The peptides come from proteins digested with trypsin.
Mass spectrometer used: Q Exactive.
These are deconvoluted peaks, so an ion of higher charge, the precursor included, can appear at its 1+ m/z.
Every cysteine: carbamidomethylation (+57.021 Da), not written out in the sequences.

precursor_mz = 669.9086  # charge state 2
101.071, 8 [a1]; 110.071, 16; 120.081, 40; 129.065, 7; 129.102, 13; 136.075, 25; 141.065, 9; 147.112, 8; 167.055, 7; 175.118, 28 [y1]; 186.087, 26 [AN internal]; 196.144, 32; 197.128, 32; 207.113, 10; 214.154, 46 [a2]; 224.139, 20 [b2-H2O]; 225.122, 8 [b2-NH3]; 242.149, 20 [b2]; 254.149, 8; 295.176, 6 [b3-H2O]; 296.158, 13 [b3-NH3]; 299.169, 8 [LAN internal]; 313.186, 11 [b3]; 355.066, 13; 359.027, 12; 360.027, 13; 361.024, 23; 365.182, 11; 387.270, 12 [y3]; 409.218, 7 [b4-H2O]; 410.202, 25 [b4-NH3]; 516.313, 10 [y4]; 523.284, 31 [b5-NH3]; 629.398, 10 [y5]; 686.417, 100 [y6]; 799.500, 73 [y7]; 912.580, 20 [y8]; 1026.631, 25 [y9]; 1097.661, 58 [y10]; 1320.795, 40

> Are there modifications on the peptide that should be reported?
Nope.

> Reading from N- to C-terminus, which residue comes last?
Arginine, written R.

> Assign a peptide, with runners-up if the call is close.
QLANLLGIELVR
Confidence: 0.99

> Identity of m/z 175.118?
The ion y1 gives the peak at m/z 175.118; it corresponds to the last residue (R), charge 1+.

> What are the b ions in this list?
b2 and b3.

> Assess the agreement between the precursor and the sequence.
The deviation from the calculated m/z of 669.9088 is -0.3 ppm.